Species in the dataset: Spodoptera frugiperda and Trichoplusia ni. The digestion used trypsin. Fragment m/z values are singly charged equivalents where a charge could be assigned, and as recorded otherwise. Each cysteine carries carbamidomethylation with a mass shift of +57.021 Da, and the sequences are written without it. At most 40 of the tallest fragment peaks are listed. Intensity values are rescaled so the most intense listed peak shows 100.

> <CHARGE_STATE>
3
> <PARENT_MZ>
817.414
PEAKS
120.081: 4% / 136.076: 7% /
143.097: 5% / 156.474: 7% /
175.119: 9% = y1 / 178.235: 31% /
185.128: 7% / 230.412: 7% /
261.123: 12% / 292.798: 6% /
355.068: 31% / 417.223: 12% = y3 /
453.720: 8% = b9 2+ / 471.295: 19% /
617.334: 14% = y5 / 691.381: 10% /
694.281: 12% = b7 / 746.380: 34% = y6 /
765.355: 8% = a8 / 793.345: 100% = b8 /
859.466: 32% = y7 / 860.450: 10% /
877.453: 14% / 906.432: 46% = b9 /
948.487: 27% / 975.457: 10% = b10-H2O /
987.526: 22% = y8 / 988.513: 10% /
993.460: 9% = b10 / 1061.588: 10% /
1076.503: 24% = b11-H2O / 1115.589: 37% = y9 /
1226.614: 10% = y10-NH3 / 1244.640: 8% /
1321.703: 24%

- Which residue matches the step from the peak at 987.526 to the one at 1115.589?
  The distance between the peaks is 128.063, which fits the residue mass of glutamine (Q), 128.059.

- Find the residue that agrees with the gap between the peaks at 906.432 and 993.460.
  A residue mass of 87.032, that of serine (S), matches the observed gap of 87.028.

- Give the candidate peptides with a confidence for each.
  [-17.0265]-QAEHSSAVISTLQQQLETVQNR
Confidence in the match: 99%
Runners-up: none in contention

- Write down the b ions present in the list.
  b7, b8, b9 and b10.

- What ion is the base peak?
  The ion observed at m/z 793.345 is b8. It represents the first 8 residues (QAEHSSAV), charge 1+.

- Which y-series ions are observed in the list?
  y1, y3, y5, y6, y7, y8 and y9.

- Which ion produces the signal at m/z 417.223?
  The annotation at m/z 417.223 is y3, which stands for the last 3 residues (QNR), charge 1+.